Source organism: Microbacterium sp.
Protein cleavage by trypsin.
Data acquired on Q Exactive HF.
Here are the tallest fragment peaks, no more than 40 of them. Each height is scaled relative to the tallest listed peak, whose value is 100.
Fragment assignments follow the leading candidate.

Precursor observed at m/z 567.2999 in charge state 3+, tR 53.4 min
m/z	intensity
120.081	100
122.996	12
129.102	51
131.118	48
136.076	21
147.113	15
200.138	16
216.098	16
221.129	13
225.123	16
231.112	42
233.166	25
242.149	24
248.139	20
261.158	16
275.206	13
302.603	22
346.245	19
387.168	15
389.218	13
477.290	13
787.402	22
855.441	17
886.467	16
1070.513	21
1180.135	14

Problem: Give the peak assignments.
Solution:
* 147.113 = y1
* 275.206 = y2
* 346.245 = y3
* 477.290 = y4
* 855.441 = y7
* 1070.513 = y9
* 242.149 = b2
* 129.102 = y1-H2O
* 225.123 = b2-NH3
* 200.138 = AK internal
* 216.098 = SQ internal
* 233.166 = FL-CO internal
* 261.158 = FL internal
* 389.218 = QFL internal
* 120.081 = immonium F
* 136.076 = immonium Y

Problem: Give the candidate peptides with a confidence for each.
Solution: IQQFLSQNTYMAKK
Assignment confidence: 99%

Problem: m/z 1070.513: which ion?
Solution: The peak at m/z 1070.513 is y9: the last 9 residues (SQNTYMAKK), charge 1+.

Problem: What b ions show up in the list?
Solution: b2.

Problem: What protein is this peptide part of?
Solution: ATP synthase subunit beta (atpD, A0A4Y3QHD2, Microbacterium testaceum), residues 414 to 427; it is shared, with other genes numbering 1.

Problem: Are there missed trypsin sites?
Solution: The missed-cleavage count is 1, with no cut after K13.